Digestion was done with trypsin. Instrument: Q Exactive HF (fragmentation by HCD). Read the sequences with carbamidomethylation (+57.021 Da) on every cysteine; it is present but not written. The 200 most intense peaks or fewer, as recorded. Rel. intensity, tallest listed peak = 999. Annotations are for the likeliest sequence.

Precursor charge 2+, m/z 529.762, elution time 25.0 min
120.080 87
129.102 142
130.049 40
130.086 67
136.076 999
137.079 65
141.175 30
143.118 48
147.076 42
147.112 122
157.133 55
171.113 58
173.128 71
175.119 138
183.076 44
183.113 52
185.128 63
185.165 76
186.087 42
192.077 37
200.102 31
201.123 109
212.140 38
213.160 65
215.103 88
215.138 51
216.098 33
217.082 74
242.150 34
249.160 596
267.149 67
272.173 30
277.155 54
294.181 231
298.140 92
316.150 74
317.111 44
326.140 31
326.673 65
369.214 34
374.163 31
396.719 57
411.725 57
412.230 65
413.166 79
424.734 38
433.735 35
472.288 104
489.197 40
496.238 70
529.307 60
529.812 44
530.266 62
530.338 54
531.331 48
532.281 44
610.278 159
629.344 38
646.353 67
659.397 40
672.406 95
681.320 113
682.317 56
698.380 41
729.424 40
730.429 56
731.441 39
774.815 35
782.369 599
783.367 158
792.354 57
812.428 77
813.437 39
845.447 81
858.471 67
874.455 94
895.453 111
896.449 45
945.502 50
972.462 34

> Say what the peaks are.
120.080 imm F, 129.102 y1-H2O, 130.086 y1-NH3, 136.076 imm Y, 137.079 imm Y iso1, 147.112 y1, 186.087 internal-AN, 215.138 internal-LT, 249.160 a2, 277.155 b2, 294.181 y2, 317.111 internal-NSD, 496.238 y4, 610.278 y5, 681.320 y6, 682.317 y6 iso1, 782.369 y7, 783.367 y7 iso1, 895.453 y8, 896.449 y8 iso1

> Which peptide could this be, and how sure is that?
YLTANSDFK
Chance of being right: 0.99

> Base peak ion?
The ion observed at m/z 136.076 is imm Y. It represents the immonium ion of tyrosine.

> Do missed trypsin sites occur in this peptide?
There are none.

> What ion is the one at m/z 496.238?
The signal at m/z 496.238 corresponds to y4, namely the last 4 residues (SDFK), charge 1+.

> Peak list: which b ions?
b2.